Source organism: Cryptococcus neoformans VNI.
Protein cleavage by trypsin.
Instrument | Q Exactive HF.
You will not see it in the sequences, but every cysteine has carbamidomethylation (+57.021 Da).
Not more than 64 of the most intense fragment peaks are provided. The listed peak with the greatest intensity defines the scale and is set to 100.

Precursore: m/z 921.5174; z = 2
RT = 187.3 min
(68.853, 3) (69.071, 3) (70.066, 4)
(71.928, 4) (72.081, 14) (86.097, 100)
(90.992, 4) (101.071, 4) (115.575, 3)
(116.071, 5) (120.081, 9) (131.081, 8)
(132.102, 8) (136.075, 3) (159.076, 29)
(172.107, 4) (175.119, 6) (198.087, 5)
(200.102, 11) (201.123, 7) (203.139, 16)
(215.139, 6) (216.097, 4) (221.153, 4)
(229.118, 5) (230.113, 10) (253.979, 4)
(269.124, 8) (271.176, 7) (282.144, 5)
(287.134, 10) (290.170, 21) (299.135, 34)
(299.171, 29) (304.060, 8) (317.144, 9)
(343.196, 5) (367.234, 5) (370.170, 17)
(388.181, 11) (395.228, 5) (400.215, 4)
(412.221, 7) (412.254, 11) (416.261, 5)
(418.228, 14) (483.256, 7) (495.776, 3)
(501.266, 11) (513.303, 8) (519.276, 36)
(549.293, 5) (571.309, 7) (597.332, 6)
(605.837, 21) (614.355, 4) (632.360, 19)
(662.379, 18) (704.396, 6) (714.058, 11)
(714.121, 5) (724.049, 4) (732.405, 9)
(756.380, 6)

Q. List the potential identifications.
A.
1. QAVITNELIDIITGASAL | 0.98

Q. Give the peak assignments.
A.
- imm(V), 72.081
- imm(L/I), 86.097
- a1, 101.071
- int. TG-CO, 131.081
- y1, 132.102
- int. TG, 159.076
- a2, 172.107
- int. TN-H2O, 198.087
- b2, 200.102
- int. ID-CO, 201.123
- y2, 203.139
- int. IT, 215.139
- int. TN, 216.097
- int. ID, 229.118
- int. TGA, 230.113
- a3, 271.176
- b3-NH3, 282.144
- int. GASA, 287.134
- y3, 290.170
- b3, 299.171
- int. TGAS, 317.144
- y4-H2O, 343.196
- b4-NH3, 395.228
- y5-H2O, 400.215
- b4, 412.254
- y5, 418.228
- y6-H2O, 501.266
- b5, 513.303
- y6, 519.276
- y7-H2O, 614.355
- y7, 632.360
- b7, 756.380